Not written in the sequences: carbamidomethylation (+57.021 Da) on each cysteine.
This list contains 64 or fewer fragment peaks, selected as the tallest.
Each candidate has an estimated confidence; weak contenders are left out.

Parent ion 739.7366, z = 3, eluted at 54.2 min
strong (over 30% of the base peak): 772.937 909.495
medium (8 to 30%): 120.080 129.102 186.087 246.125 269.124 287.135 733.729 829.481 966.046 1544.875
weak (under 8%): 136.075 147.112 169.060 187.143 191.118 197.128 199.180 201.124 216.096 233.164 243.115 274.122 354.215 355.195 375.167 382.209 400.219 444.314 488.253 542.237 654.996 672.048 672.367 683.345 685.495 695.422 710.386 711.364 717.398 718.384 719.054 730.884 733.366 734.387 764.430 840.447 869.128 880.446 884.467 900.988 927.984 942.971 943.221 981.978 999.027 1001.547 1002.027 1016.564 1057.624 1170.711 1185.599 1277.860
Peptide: ANTICIPNYLDQEIKILAK 99%
Modified residues: only the fixed ones
Chemical formula: C99H165N25O30S
Theoretical neutral mass: 2216.1875 Da
Error: +0.2 ppm
Order taken from the database: A1-N2, P7-Y9, D11-E13, I14-K15, I16-A18
Annotated peaks:
- 129.102: y1-H2O
- 136.075: Imm-Y
- 147.112: y1
- 169.060: b2-NH3
- 186.087: b2
- 201.124: y2-NH3
- 216.096: internal-NT
- 246.125: internal-IC-CO
- 269.124: b3-H2O
- 274.122: internal-IC
- 287.135: b3
- 375.167: internal-TIC
- 382.209: b4-H2O
- 400.219: b4
- 444.314: y4
- 488.253: internal-TICI
- 542.237: b5-H2O
- 685.495: y6
- 733.729: p-H2O+++
- 764.430: y13-NH3++
- 772.937: y13++
- 829.481: y14++
- 900.988: y15-NH3++
- 909.495: y15++
- 966.046: y16++
- 1016.564: y17++
- 1057.624: y9
- 1170.711: y10
- 1544.875: y13

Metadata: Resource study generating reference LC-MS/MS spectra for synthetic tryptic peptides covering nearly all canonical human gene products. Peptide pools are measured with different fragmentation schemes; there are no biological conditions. The sample: run type: standard. The experiment used HCD for fragmentation. The peptides are synthetic standards.